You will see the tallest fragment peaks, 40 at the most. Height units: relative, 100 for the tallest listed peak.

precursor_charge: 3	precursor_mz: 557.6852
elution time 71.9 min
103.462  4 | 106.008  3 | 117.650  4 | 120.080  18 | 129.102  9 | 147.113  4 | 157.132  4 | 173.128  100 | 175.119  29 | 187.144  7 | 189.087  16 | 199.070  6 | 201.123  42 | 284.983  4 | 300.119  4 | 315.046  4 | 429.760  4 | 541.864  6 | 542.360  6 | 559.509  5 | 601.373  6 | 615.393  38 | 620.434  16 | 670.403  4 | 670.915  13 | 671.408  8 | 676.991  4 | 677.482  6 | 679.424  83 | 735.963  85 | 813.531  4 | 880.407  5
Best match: SLLQFLRLVGQLKR
Reliability: high, 99%
Mods: none; Formula: C77H135N23O18; Calculated mass: 1670.0355 Da; Error: -1.1 ppm; Share of listed intensity explained: 77%; Neutral mass: 1670.034 Da; Order not fixed by the main ion series: S1-L2, L6-R7, L8-V9, G10-K13
Fragment matches:
mz,ion
173.128,a2
735.963,y12 2+
679.424,y11 2+
201.123,b2
615.393,y10 2+
175.119,y1
120.080,imm. F
670.915,y11-NH3 2+
601.373,y5
541.864,y9 2+
813.531,y7
429.760,b7 2+

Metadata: Origin (species): Homo sapiens. Recorded for this sample: material: ejaculated spermatozoa. The digest was prepared with trypsin. Spectra were acquired by HCD fragmentation.